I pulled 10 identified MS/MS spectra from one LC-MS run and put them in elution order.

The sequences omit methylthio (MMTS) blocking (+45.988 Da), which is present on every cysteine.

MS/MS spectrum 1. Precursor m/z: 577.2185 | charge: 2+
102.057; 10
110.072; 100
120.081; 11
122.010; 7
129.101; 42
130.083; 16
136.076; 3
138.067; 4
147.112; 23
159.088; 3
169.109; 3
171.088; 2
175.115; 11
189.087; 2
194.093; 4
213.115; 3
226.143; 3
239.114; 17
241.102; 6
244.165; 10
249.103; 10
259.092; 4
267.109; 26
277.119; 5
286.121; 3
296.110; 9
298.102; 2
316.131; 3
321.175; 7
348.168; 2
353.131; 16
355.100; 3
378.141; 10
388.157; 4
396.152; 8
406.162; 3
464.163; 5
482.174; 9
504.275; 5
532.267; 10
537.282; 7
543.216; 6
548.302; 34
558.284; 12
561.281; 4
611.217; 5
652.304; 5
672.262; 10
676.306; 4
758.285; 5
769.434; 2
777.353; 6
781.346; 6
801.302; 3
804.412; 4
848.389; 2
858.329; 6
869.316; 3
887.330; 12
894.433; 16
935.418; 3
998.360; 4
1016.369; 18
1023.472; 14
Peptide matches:
1. HEEFEEGCK - high
Monoisotopic mass: 1152.4216 Da
Cleavages seen: 8 of 8
Observed mass: 1152.422 Da
Fragment assignments:
102.057; 10 = ?
110.072; 100 = imm(H)
120.081; 11 = imm(F)
122.010; 7 = ?
129.101; 42 = y1-H2O
130.083; 16 = ?
136.076; 3 = ?
138.067; 4 = ?
147.112; 23 = y1
159.088; 3 = ?
169.109; 3 = ?
171.088; 2 = ?
175.115; 11 = ?
189.087; 2 = ?
194.093; 4 = ?
213.115; 3 = ?
226.143; 3 = ?
239.114; 17 = a2
241.102; 6 = ?
244.165; 10 = ?
249.103; 10 = ?
259.092; 4 = int(EE)
267.109; 26 = b2
277.119; 5 = int(EF)
286.121; 3 = ?
296.110; 9 = y2
298.102; 2 = ?
316.131; 3 = ?
321.175; 7 = ?
348.168; 2 = ?
353.131; 16 = y3
355.100; 3 = ?
378.141; 10 = b3-H2O
388.157; 4 = ?
396.152; 8 = b3
406.162; 3 = int(EEF)
464.163; 5 = y4-H2O
482.174; 9 = y4
504.275; 5 = ?
532.267; 10 = ?
537.282; 7 = ?
543.216; 6 = b4
548.302; 34 = ?
558.284; 12 = ?
561.281; 4 = ?
611.217; 5 = y5
652.304; 5 = ?
672.262; 10 = b5
676.306; 4 = ?
758.285; 5 = y6
769.434; 2 = ?
777.353; 6 = ?
781.346; 6 = ?
801.302; 3 = b6
804.412; 4 = ?
848.389; 2 = ?
858.329; 6 = b7
869.316; 3 = y7-H2O
887.330; 12 = y7
894.433; 16 = ?
935.418; 3 = ?
998.360; 4 = y8-H2O
1016.369; 18 = y8
1023.472; 14 = ?

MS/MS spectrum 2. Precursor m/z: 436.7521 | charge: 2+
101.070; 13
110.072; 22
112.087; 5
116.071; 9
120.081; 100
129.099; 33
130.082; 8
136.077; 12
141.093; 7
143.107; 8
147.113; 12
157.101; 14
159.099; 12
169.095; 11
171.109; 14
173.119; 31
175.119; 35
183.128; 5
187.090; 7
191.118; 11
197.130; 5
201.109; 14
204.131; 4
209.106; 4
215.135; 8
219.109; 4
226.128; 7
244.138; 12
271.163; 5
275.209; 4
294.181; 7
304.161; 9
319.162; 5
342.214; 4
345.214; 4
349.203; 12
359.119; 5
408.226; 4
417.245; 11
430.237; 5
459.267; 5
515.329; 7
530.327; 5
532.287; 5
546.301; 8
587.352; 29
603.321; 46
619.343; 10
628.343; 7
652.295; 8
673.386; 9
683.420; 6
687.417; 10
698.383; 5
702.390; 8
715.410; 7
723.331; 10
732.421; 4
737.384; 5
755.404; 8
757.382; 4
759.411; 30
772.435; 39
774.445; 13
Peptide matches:
1. LGVGSGNLR - high
Monoisotopic mass: 871.4876 Da
Cleavages seen: 6 of 8
Observed mass: 871.490 Da
Fragment assignments:
101.070; 13 = ?
110.072; 22 = ?
112.087; 5 = imm(R-NH3)
116.071; 9 = ?
120.081; 100 = ?
129.099; 33 = ?
130.082; 8 = ?
136.077; 12 = ?
141.093; 7 = ?
143.107; 8 = ?
147.113; 12 = ?
157.101; 14 = ?
159.099; 12 = ?
169.095; 11 = ?
171.109; 14 = ?
173.119; 31 = ?
175.119; 35 = y1
183.128; 5 = ?
187.090; 7 = ?
191.118; 11 = ?
197.130; 5 = ?
201.109; 14 = ?
204.131; 4 = ?
209.106; 4 = ?
215.135; 8 = ?
219.109; 4 = ?
226.128; 7 = ?
244.138; 12 = ?
271.163; 5 = ?
275.209; 4 = ?
294.181; 7 = ?
304.161; 9 = ?
319.162; 5 = ?
342.214; 4 = ?
345.214; 4 = ?
349.203; 12 = ?
359.119; 5 = ?
408.226; 4 = ?
417.245; 11 = ?
430.237; 5 = ?
459.267; 5 = y4
515.329; 7 = ?
530.327; 5 = ?
532.287; 5 = ?
546.301; 8 = y5
587.352; 29 = ?
603.321; 46 = y6
619.343; 10 = ?
628.343; 7 = ?
652.295; 8 = ?
673.386; 9 = ?
683.420; 6 = ?
687.417; 10 = ?
698.383; 5 = b8
702.390; 8 = y7
715.410; 7 = ?
723.331; 10 = ?
732.421; 4 = ?
737.384; 5 = ?
755.404; 8 = ?
757.382; 4 = ?
759.411; 30 = y8
772.435; 39 = ?
774.445; 13 = ?

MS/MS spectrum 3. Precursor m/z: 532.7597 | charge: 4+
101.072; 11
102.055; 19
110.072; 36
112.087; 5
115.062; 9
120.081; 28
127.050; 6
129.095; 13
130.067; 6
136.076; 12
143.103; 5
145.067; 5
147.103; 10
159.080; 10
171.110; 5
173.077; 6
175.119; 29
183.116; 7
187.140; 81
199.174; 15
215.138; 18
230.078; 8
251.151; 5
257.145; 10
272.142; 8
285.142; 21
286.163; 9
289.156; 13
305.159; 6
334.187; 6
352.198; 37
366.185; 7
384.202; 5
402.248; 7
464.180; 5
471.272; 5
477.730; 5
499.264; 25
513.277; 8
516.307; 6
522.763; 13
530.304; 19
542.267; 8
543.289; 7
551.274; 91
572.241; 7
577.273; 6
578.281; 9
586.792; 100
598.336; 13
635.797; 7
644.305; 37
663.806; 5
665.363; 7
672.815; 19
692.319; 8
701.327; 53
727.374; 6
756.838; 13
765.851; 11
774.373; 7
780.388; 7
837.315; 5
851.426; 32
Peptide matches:
1. TIHFVEGGDAGNREDQINR - high
Monoisotopic mass: 2127.0093 Da
Cleavages seen: 14 of 18
Observed mass: 2127.010 Da
Fragment assignments:
101.072; 11 = imm(Q)
102.055; 19 = imm(E)
110.072; 36 = imm(H)
112.087; 5 = imm(R-NH3)
115.062; 9 = ?
120.081; 28 = imm(F)
127.050; 6 = ?
129.095; 13 = ?
130.067; 6 = ?
136.076; 12 = ?
143.103; 5 = ?
145.067; 5 = ?
147.103; 10 = ?
159.080; 10 = ?
171.110; 5 = ?
173.077; 6 = ?
175.119; 29 = y1
183.116; 7 = ?
187.140; 81 = ?
199.174; 15 = ?
215.138; 18 = b2
230.078; 8 = int(GGD)
251.151; 5 = int(IH)
257.145; 10 = y4-NH3++
272.142; 8 = ?
285.142; 21 = ?
286.163; 9 = ?
289.156; 13 = ?
305.159; 6 = ?
334.187; 6 = b3-H2O
352.198; 37 = b3
366.185; 7 = ?
384.202; 5 = int(HFV)
402.248; 7 = y3
464.180; 5 = ?
471.272; 5 = a4
477.730; 5 = ?
499.264; 25 = b4
513.277; 8 = y4-NH3
516.307; 6 = ?
522.763; 13 = y8++
530.304; 19 = y4
542.267; 8 = y9-H2O++
543.289; 7 = ?
551.274; 91 = y9++
572.241; 7 = ?
577.273; 6 = ?
578.281; 9 = y10-NH3++
586.792; 100 = y10++
598.336; 13 = b5
635.797; 7 = y11-NH3++
644.305; 37 = y11++
663.806; 5 = y12-H2O++
665.363; 7 = ?
672.815; 19 = y12++
692.319; 8 = y13-H2O++
701.327; 53 = y13++
727.374; 6 = b6
756.838; 13 = y14-H2O++
765.851; 11 = y14++
774.373; 7 = y6
780.388; 7 = ?
837.315; 5 = ?
851.426; 32 = ?

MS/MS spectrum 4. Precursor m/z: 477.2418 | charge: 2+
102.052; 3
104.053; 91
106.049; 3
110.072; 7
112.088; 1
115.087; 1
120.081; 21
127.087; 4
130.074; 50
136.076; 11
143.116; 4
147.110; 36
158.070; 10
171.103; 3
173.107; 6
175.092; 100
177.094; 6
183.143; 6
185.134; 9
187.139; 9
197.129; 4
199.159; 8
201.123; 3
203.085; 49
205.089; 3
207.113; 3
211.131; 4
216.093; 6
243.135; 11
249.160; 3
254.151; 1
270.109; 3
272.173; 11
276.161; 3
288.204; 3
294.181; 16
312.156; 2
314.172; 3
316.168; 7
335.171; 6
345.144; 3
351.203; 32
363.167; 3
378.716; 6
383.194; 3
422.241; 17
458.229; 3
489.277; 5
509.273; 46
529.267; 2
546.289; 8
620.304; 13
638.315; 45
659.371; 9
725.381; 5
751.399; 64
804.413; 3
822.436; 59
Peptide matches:
1. MALESAGFK - high
Monoisotopic mass: 952.4688 Da
Cleavages seen: 8 of 8
Observed mass: 952.469 Da
Fragment assignments:
102.052; 3 = ?
104.053; 91 = imm(M)
106.049; 3 = ?
110.072; 7 = ?
112.088; 1 = ?
115.087; 1 = ?
120.081; 21 = imm(F)
127.087; 4 = ?
130.074; 50 = ?
136.076; 11 = ?
143.116; 4 = ?
147.110; 36 = y1
158.070; 10 = ?
171.103; 3 = ?
173.107; 6 = ?
175.092; 100 = a2
177.094; 6 = ?
183.143; 6 = ?
185.134; 9 = ?
187.139; 9 = ?
197.129; 4 = ?
199.159; 8 = ?
201.123; 3 = ?
203.085; 49 = b2
205.089; 3 = ?
207.113; 3 = ?
211.131; 4 = ?
216.093; 6 = ?
243.135; 11 = int(LE)
249.160; 3 = ?
254.151; 1 = ?
270.109; 3 = ?
272.173; 11 = ?
276.161; 3 = ?
288.204; 3 = ?
294.181; 16 = y2
312.156; 2 = ?
314.172; 3 = int(ALE)
316.168; 7 = b3
335.171; 6 = ?
345.144; 3 = ?
351.203; 32 = y3
363.167; 3 = int(SAGF)
378.716; 6 = ?
383.194; 3 = ?
422.241; 17 = y4
458.229; 3 = ?
489.277; 5 = ?
509.273; 46 = y5
529.267; 2 = ?
546.289; 8 = ?
620.304; 13 = y6-H2O
638.315; 45 = y6
659.371; 9 = ?
725.381; 5 = ?
751.399; 64 = y7
804.413; 3 = ?
822.436; 59 = y8

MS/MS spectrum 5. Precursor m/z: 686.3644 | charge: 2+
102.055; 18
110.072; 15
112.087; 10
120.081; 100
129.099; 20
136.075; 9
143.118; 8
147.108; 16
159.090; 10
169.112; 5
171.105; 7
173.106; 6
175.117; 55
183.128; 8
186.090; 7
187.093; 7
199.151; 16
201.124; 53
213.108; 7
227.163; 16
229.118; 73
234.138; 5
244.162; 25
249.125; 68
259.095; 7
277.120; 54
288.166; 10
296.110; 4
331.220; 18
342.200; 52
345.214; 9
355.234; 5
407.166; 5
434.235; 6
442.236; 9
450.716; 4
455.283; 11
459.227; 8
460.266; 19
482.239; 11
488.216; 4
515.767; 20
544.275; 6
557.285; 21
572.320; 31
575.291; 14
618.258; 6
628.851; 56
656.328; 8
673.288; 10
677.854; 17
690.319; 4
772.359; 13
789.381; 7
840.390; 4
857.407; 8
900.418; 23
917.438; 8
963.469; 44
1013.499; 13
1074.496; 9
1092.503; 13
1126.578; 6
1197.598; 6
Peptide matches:
1. DILLQVDDERR - high
Monoisotopic mass: 1370.7154 Da
Cleavages seen: 10 of 10
Observed mass: 1370.714 Da
Fragment assignments:
102.055; 18 = imm(E)
110.072; 15 = ?
112.087; 10 = imm(R-NH3)
120.081; 100 = ?
129.099; 20 = ?
136.075; 9 = ?
143.118; 8 = ?
147.108; 16 = ?
159.090; 10 = ?
169.112; 5 = ?
171.105; 7 = ?
173.106; 6 = ?
175.117; 55 = y1
183.128; 8 = ?
186.090; 7 = ?
187.093; 7 = ?
199.151; 16 = ?
201.124; 53 = a2
213.108; 7 = ?
227.163; 16 = ?
229.118; 73 = b2
234.138; 5 = ?
244.162; 25 = ?
249.125; 68 = ?
259.095; 7 = ?
277.120; 54 = ?
288.166; 10 = ?
296.110; 4 = ?
331.220; 18 = y2
342.200; 52 = b3
345.214; 9 = ?
355.234; 5 = int(LLQ)
407.166; 5 = ?
434.235; 6 = ?
442.236; 9 = ?
450.716; 4 = y7-NH3++
455.283; 11 = b4
459.227; 8 = y7++
460.266; 19 = y3
482.239; 11 = ?
488.216; 4 = ?
515.767; 20 = y8++
544.275; 6 = ?
557.285; 21 = y4-H2O
572.320; 31 = y9++
575.291; 14 = y4
618.258; 6 = ?
628.851; 56 = y10++
656.328; 8 = ?
673.288; 10 = y5-NH3
677.854; 17 = precursor-NH3++
690.319; 4 = y5
772.359; 13 = y6-NH3
789.381; 7 = y6
840.390; 4 = ?
857.407; 8 = ?
900.418; 23 = y7-NH3
917.438; 8 = y7
963.469; 44 = ?
1013.499; 13 = y8-NH3
1074.496; 9 = ?
1092.503; 13 = ?
1126.578; 6 = y9-NH3
1197.598; 6 = b10

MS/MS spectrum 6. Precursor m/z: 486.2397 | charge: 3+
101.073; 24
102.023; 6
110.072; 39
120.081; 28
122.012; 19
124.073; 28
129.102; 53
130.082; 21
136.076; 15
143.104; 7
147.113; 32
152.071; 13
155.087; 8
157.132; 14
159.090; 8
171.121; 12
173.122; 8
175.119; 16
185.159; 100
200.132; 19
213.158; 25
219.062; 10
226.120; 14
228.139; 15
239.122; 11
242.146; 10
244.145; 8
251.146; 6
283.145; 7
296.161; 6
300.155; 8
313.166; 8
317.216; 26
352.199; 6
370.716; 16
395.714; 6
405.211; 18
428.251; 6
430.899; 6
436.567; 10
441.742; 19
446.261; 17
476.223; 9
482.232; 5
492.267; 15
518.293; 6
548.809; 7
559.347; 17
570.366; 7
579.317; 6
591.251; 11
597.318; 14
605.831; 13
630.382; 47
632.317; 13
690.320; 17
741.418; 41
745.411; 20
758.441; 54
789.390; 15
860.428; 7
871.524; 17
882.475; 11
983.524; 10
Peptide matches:
1. CPNLTHLNLSGNK - high
Monoisotopic mass: 1455.6963 Da
Cleavages seen: 7 of 12
Observed mass: 1455.697 Da
Fragment assignments:
101.073; 24 = ?
102.023; 6 = ?
110.072; 39 = imm(H)
120.081; 28 = ?
122.012; 19 = ?
124.073; 28 = ?
129.102; 53 = y1-H2O
130.082; 21 = ?
136.076; 15 = ?
143.104; 7 = ?
147.113; 32 = y1
152.071; 13 = ?
155.087; 8 = ?
157.132; 14 = ?
159.090; 8 = ?
171.121; 12 = ?
173.122; 8 = ?
175.119; 16 = ?
185.159; 100 = ?
200.132; 19 = ?
213.158; 25 = ?
219.062; 10 = a2
226.120; 14 = ?
228.139; 15 = ?
239.122; 11 = ?
242.146; 10 = ?
244.145; 8 = ?
251.146; 6 = ?
283.145; 7 = ?
296.161; 6 = ?
300.155; 8 = ?
313.166; 8 = ?
317.216; 26 = ?
352.199; 6 = ?
370.716; 16 = ?
395.714; 6 = ?
405.211; 18 = y4
428.251; 6 = ?
430.899; 6 = ?
436.567; 10 = ?
441.742; 19 = y8++
446.261; 17 = ?
476.223; 9 = ?
482.232; 5 = ?
492.267; 15 = y9++
518.293; 6 = y5
548.809; 7 = y10++
559.347; 17 = ?
570.366; 7 = ?
579.317; 6 = ?
591.251; 11 = ?
597.318; 14 = y11-NH3++
605.831; 13 = y11++
630.382; 47 = ?
632.317; 13 = ?
690.320; 17 = ?
741.418; 41 = ?
745.411; 20 = ?
758.441; 54 = ?
789.390; 15 = ?
860.428; 7 = ?
871.524; 17 = ?
882.475; 11 = y8
983.524; 10 = y9

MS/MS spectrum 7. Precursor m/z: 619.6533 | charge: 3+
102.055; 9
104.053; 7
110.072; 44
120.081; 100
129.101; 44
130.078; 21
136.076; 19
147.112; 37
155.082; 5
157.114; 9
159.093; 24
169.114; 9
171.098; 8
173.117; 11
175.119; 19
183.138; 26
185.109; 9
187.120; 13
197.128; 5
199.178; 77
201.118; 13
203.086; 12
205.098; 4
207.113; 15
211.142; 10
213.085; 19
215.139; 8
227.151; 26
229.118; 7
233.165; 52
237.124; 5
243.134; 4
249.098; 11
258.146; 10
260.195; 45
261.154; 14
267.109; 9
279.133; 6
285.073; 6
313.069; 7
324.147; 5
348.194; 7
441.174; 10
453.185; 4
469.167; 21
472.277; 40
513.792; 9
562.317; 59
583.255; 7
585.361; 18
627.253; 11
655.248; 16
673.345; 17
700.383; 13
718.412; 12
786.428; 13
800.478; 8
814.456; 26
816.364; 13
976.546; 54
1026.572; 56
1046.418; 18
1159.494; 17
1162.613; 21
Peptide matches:
1. IISDEHWYLDLPDLK - high
Monoisotopic mass: 1855.9356 Da
Cleavages seen: 7 of 14
Observed mass: 1855.938 Da
Fragment assignments:
102.055; 9 = imm(E)
104.053; 7 = ?
110.072; 44 = imm(H)
120.081; 100 = ?
129.101; 44 = y1-H2O
130.078; 21 = ?
136.076; 19 = imm(Y)
147.112; 37 = y1
155.082; 5 = ?
157.114; 9 = ?
159.093; 24 = imm(W)
169.114; 9 = ?
171.098; 8 = ?
173.117; 11 = ?
175.119; 19 = ?
183.138; 26 = ?
185.109; 9 = ?
187.120; 13 = ?
197.128; 5 = ?
199.178; 77 = a2
201.118; 13 = ?
203.086; 12 = ?
205.098; 4 = ?
207.113; 15 = ?
211.142; 10 = ?
213.085; 19 = ?
215.139; 8 = ?
227.151; 26 = ?
229.118; 7 = ?
233.165; 52 = ?
237.124; 5 = ?
243.134; 4 = ?
249.098; 11 = ?
258.146; 10 = ?
260.195; 45 = y2
261.154; 14 = ?
267.109; 9 = ?
279.133; 6 = ?
285.073; 6 = ?
313.069; 7 = ?
324.147; 5 = ?
348.194; 7 = ?
441.174; 10 = ?
453.185; 4 = int(EHW)
469.167; 21 = int(SDEH)
472.277; 40 = y4
513.792; 9 = ?
562.317; 59 = ?
583.255; 7 = ?
585.361; 18 = y5
627.253; 11 = ?
655.248; 16 = ?
673.345; 17 = ?
700.383; 13 = y6
718.412; 12 = ?
786.428; 13 = ?
800.478; 8 = ?
814.456; 26 = ?
816.364; 13 = ?
976.546; 54 = y8
1026.572; 56 = ?
1046.418; 18 = ?
1159.494; 17 = ?
1162.613; 21 = y9

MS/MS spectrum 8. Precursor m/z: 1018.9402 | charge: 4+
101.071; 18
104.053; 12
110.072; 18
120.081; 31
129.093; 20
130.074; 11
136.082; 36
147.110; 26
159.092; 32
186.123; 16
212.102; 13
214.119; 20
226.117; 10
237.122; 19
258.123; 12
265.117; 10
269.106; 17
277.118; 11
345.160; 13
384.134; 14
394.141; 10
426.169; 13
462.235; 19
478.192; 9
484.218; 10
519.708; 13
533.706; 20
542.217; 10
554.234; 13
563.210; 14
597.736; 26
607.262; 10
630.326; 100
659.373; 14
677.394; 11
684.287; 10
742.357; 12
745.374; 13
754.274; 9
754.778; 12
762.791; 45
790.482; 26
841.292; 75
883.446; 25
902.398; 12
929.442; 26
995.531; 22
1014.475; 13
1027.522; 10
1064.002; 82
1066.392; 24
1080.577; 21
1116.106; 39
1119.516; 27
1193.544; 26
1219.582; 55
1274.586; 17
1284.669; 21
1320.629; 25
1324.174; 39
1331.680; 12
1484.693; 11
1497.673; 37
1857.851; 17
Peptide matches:
1. (ac)-MDHHYDPQQTNDYMQPEEDWDRDLLLDPAWEK - fairly high
Monoisotopic mass: 4071.7316 Da
Cleavages seen: 9 of 31
Observed mass: 4071.732 Da
Fragment assignments:
101.071; 18 = imm(Q)
104.053; 12 = imm(M)
110.072; 18 = imm(H)
120.081; 31 = ?
129.093; 20 = ?
130.074; 11 = ?
136.082; 36 = ?
147.110; 26 = ?
159.092; 32 = imm(W)
186.123; 16 = ?
212.102; 13 = ?
214.119; 20 = ?
226.117; 10 = ?
237.122; 19 = ?
258.123; 12 = ?
265.117; 10 = ?
269.106; 17 = ?
277.118; 11 = ?
345.160; 13 = ?
384.134; 14 = ?
394.141; 10 = ?
426.169; 13 = ?
462.235; 19 = y3
478.192; 9 = ?
484.218; 10 = int(PAWE)
519.708; 13 = ?
533.706; 20 = b8++
542.217; 10 = ?
554.234; 13 = ?
563.210; 14 = b4
597.736; 26 = b9++
607.262; 10 = ?
630.326; 100 = y5
659.373; 14 = ?
677.394; 11 = ?
684.287; 10 = ?
742.357; 12 = ?
745.374; 13 = ?
754.274; 9 = b12-NH3++
754.778; 12 = b12-NH3++ 13C
762.791; 45 = b12++
790.482; 26 = ?
841.292; 75 = b6
883.446; 25 = ?
902.398; 12 = ?
929.442; 26 = ?
995.531; 22 = ?
1014.475; 13 = ?
1027.522; 10 = ?
1064.002; 82 = y17++
1066.392; 24 = b8
1080.577; 21 = ?
1116.106; 39 = ?
1119.516; 27 = y18-NH3++
1193.544; 26 = y19++
1219.582; 55 = ?
1274.586; 17 = ?
1284.669; 21 = ?
1320.629; 25 = ?
1324.174; 39 = ?
1331.680; 12 = ?
1484.693; 11 = ?
1497.673; 37 = ?
1857.851; 17 = ?

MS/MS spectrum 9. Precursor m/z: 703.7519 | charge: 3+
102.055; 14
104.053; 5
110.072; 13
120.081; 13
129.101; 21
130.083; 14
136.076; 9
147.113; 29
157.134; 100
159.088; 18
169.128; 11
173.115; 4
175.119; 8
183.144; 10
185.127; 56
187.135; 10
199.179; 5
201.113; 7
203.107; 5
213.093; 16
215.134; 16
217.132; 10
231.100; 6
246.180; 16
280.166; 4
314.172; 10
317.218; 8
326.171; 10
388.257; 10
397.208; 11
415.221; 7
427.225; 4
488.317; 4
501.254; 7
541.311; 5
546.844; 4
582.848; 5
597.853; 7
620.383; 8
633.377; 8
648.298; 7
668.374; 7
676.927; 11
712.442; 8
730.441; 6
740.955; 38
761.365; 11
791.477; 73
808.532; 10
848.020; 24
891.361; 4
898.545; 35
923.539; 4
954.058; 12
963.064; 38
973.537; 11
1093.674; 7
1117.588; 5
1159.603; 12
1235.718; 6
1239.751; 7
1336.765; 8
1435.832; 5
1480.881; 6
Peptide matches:
1. AIETLTGALFQRPPLIAAVK - high
Monoisotopic mass: 2108.2358 Da
Cleavages seen: 14 of 19
Observed mass: 2108.234 Da
Fragment assignments:
102.055; 14 = imm(E)
104.053; 5 = ?
110.072; 13 = ?
120.081; 13 = imm(F)
129.101; 21 = y1-H2O
130.083; 14 = ?
136.076; 9 = ?
147.113; 29 = y1
157.134; 100 = a2
159.088; 18 = ?
169.128; 11 = ?
173.115; 4 = ?
175.119; 8 = ?
183.144; 10 = ?
185.127; 56 = b2
187.135; 10 = ?
199.179; 5 = ?
201.113; 7 = ?
203.107; 5 = ?
213.093; 16 = ?
215.134; 16 = ?
217.132; 10 = ?
231.100; 6 = int(ET)
246.180; 16 = y2
280.166; 4 = ?
314.172; 10 = b3
317.218; 8 = y3
326.171; 10 = ?
388.257; 10 = y4
397.208; 11 = b4-H2O
415.221; 7 = b4
427.225; 4 = ?
488.317; 4 = ?
501.254; 7 = ?
541.311; 5 = ?
546.844; 4 = y10++
582.848; 5 = ?
597.853; 7 = ?
620.383; 8 = y11++
633.377; 8 = ?
648.298; 7 = ?
668.374; 7 = ?
676.927; 11 = y12++
712.442; 8 = y13++
730.441; 6 = ?
740.955; 38 = y14++
761.365; 11 = ?
791.477; 73 = y15++
808.532; 10 = y8
848.020; 24 = y16++
891.361; 4 = ?
898.545; 35 = y17++
923.539; 4 = b18-H2O++
954.058; 12 = y18-H2O++
963.064; 38 = y18++
973.537; 11 = ?
1093.674; 7 = ?
1117.588; 5 = ?
1159.603; 12 = ?
1235.718; 6 = ?
1239.751; 7 = y11
1336.765; 8 = ?
1435.832; 5 = ?
1480.881; 6 = ?

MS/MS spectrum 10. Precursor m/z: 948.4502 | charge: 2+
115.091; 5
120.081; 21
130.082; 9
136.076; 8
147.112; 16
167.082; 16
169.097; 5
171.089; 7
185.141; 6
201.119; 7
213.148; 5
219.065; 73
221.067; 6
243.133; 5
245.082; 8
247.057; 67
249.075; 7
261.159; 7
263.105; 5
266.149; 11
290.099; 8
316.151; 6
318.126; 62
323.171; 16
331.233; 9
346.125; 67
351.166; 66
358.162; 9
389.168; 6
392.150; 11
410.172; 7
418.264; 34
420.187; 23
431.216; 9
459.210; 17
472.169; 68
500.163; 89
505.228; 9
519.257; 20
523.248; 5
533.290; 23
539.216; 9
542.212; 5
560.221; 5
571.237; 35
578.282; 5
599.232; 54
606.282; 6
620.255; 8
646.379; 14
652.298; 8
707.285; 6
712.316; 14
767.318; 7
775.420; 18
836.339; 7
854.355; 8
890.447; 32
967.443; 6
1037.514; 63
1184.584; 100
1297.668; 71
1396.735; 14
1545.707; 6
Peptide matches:
1. (pyro)-QAAPCVLFFDELDSIAK - high
Monoisotopic mass: 1894.8845 Da
Cleavages seen: 12 of 16
Observed mass: 1894.886 Da
Fragment assignments:
115.091; 5 = ?
120.081; 21 = imm(F)
130.082; 9 = ?
136.076; 8 = ?
147.112; 16 = y1
167.082; 16 = ?
169.097; 5 = int(AP)
171.089; 7 = ?
185.141; 6 = ?
201.119; 7 = ?
213.148; 5 = ?
219.065; 73 = ?
221.067; 6 = ?
243.133; 5 = int(EL)
245.082; 8 = ?
247.057; 67 = int(PC)
249.075; 7 = int(CV)
261.159; 7 = int(LF)
263.105; 5 = int(FD)
266.149; 11 = ?
290.099; 8 = ?
316.151; 6 = int(LDS)
318.126; 62 = ?
323.171; 16 = a4
331.233; 9 = y3
346.125; 67 = int(PCV)
351.166; 66 = b4
358.162; 9 = int(DEL)
389.168; 6 = ?
392.150; 11 = ?
410.172; 7 = int(FFD)
418.264; 34 = y4
420.187; 23 = ?
431.216; 9 = ?
459.210; 17 = int(PCVL)
472.169; 68 = a5
500.163; 89 = b5
505.228; 9 = int(FDEL)
519.257; 20 = y9++
523.248; 5 = ?
533.290; 23 = y5
539.216; 9 = int(FFDE)
542.212; 5 = ?
560.221; 5 = ?
571.237; 35 = a6
578.282; 5 = ?
599.232; 54 = b6
606.282; 6 = int(PCVLF)
620.255; 8 = ?
646.379; 14 = y6
652.298; 8 = ?
707.285; 6 = ?
712.316; 14 = b7
767.318; 7 = ?
775.420; 18 = y7
836.339; 7 = ?
854.355; 8 = ?
890.447; 32 = y8
967.443; 6 = ?
1037.514; 63 = y9
1184.584; 100 = y10
1297.668; 71 = y11
1396.735; 14 = y12
1545.707; 6 = ?

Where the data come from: The sample was taken from Gallus gallus. The sample: strain: specific-pathogen-free White Leghorn; material: spleen; time: 4 days post-infection. Proteins were subjected to digestion with trypsin. The experiment used Q Exactive as its mass spectrometer.